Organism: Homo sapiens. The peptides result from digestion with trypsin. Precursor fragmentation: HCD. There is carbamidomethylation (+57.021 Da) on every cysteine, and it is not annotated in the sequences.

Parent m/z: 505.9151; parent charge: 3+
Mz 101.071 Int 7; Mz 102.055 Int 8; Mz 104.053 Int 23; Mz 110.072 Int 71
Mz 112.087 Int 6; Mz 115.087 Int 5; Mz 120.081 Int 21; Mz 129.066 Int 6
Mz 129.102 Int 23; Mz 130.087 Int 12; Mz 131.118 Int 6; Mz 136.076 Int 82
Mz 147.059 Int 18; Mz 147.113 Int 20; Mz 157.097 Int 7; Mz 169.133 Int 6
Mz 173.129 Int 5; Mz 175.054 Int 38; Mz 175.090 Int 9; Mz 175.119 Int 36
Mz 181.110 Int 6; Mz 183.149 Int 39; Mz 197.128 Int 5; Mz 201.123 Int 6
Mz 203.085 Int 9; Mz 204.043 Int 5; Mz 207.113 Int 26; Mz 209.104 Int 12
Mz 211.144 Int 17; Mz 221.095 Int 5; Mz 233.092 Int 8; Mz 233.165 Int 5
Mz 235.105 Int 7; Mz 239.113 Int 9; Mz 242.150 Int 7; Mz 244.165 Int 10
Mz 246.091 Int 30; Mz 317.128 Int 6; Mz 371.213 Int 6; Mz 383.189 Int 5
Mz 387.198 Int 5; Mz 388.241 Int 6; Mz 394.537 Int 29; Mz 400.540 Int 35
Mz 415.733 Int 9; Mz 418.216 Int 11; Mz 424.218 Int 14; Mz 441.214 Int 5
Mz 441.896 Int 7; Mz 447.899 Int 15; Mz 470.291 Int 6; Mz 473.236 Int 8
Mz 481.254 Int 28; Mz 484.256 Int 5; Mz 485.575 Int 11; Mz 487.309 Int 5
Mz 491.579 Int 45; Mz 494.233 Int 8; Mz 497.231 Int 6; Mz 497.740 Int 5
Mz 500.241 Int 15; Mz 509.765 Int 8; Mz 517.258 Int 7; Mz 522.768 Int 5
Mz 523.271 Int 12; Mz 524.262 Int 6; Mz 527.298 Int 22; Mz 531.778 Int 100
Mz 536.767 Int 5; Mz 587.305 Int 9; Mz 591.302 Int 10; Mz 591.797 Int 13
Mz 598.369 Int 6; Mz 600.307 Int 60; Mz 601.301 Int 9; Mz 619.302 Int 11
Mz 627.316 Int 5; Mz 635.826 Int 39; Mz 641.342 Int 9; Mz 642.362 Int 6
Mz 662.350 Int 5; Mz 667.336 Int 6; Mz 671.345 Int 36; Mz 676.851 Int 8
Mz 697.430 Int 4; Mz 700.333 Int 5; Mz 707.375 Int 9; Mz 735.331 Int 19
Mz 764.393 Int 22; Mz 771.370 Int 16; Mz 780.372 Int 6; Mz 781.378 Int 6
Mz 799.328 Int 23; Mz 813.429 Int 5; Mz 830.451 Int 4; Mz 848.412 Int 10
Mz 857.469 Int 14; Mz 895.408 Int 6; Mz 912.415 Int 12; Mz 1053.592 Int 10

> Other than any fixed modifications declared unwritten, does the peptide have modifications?
Yes, this peptide carries carbamylation on the N-terminus.

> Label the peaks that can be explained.
175.12 y1 +R | 388.24 y3 +GR | 487.31 y4 +V | 415.73 y8^2 | 481.25 y9^2 +M | 531.78 y10^2 +T | 600.31 y11^2 +H | 400.54 y11^3 | 635.83 y12^2 +A | 424.22 y12^3 | 671.35 y13^2 +A | 447.90 y13^3 | 175.05 b1 +[+43.0058]-M | 246.09 b2 +A | 317.13 b3 +A | 371.21 y3-NH3 | 642.36 y6-NH3 | 813.43 y8-NH3 | 522.77 y10-H2O^2 | 591.30 y11-H2O^2 | 591.80 y11-NH3^2 | 627.32 y12-NH3^2 | 147.06 a1 | 500.24 precursor-NH3^3 | 129.10 int(VG-CO) | 157.10 int(VG) | 173.13 int(TV-CO) | 181.11 int(AH-CO) | 201.12 int(TV) | 209.10 int(AH) | 239.11 int(HT) | 104.05 imm. M | 110.07 imm. H | 112.09 imm. R-NH3

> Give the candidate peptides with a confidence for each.
  [+43.0058]-MAAHTMGNATVGRR | 0.99